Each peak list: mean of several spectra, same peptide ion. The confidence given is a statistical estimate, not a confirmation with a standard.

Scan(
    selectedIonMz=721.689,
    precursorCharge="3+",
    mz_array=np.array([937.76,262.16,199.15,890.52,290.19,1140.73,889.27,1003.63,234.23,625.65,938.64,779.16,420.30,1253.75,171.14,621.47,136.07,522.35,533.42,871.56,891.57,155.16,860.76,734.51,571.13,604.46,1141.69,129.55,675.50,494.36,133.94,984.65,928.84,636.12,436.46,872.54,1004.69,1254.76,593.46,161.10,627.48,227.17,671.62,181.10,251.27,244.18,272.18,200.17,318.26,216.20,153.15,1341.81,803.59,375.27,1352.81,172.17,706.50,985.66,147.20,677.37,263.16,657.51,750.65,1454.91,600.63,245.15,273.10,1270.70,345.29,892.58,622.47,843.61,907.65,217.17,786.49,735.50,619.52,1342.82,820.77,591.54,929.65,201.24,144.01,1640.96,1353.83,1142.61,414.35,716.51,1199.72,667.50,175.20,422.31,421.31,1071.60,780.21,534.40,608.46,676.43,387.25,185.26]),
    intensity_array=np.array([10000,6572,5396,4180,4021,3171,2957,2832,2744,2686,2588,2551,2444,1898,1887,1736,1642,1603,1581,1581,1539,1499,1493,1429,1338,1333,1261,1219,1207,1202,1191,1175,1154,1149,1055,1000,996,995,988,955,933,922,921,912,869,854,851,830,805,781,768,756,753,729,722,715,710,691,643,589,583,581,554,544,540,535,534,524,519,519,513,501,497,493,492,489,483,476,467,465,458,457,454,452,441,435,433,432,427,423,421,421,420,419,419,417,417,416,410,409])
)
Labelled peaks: 147.20 = y1, 234.23 = y2, 420.30 = y4, 533.42 = y5, 604.46 = y6, 675.50 = y7, 803.59 = y8, 890.52 = y9, 1003.63 = y10, 1140.73 = y11, 571.13 = y11++, 1253.75 = y12, 627.48 = y12++, 1352.81 = y13, 750.65 = y14++, 779.16 = y15++, 860.76 = y16++, 889.27 = y17++, 593.46 = y17+++, 937.76 = y18++, 625.65 = y18+++, 290.19 = b2, 387.25 = b3, 216.20 = y2-H2O, 345.29 = y3-H2O, 657.51 = y7-H2O, 786.49 = y8-NH3, 272.18 = b2-H2O, 262.16 = a2, 136.07 = imm(Y), 421.31 = y4 iso1, 534.40 = y5 iso1, 676.43 = y7 iso1, 891.57 = y9 iso1, 1004.69 = y10 iso1, 1141.69 = y11 iso1, 1254.76 = y12 iso1, 1353.83 = y13 iso1
Sequences that fit:
1. C(+57.02)EPGYGFVLHLSQAALGESK, probability 0.99
PTMs: carbamidomethylation on C1 | Elemental formula: C96H147N25O30S | Calculated monoisotopic mass: 2162.0466 Da | Bonds covered: 17 of 19 | Stretches of unproven order: C1-E2, G17-E18

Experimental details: Source species: Zea mays. Acquired with HCD fragmentation. Expect fragment mass errors of up to 0.5 m/z.